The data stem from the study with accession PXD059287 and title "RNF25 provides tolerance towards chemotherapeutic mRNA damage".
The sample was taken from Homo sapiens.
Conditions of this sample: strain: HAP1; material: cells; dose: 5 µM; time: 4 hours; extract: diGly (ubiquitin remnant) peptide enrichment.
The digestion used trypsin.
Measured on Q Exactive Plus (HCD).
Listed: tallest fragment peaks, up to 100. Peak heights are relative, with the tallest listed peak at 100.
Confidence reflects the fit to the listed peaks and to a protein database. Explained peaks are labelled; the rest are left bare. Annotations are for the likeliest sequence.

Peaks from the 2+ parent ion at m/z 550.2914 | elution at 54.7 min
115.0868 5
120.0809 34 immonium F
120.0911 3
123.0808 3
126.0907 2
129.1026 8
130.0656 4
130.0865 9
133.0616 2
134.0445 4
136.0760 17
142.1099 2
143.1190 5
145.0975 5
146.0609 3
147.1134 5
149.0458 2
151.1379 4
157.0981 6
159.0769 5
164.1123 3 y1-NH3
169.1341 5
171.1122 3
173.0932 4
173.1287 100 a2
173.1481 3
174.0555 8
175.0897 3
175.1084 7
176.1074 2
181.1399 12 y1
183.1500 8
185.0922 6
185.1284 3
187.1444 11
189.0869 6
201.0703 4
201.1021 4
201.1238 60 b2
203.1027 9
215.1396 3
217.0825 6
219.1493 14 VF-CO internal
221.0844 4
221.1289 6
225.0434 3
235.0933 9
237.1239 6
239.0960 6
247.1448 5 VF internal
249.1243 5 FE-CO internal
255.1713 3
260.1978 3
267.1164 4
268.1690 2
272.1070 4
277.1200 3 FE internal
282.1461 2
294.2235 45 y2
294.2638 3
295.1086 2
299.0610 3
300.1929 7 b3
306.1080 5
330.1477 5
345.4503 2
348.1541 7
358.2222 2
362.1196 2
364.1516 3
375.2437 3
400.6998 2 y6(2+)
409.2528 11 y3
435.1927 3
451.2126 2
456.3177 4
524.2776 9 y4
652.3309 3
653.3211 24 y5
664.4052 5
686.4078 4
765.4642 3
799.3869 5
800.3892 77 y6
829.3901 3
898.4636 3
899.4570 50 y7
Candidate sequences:
1) SLVFEDDLR(+6) (prob. 0.99)
Chemical formula: C42[13C]6H76N12O17 | Monoisotopic mass: 1098.5653 Da | Bond coverage: 7 of 8 | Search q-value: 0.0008 | Source protein: Procollagen galactosyltransferase 1 (COLGALT1, Q8NBJ5) | Position in protein: 431-439 | Organism: Homo sapiens | Observed mass: 1098.568 Da | Order not shown by the fragments: S1-L2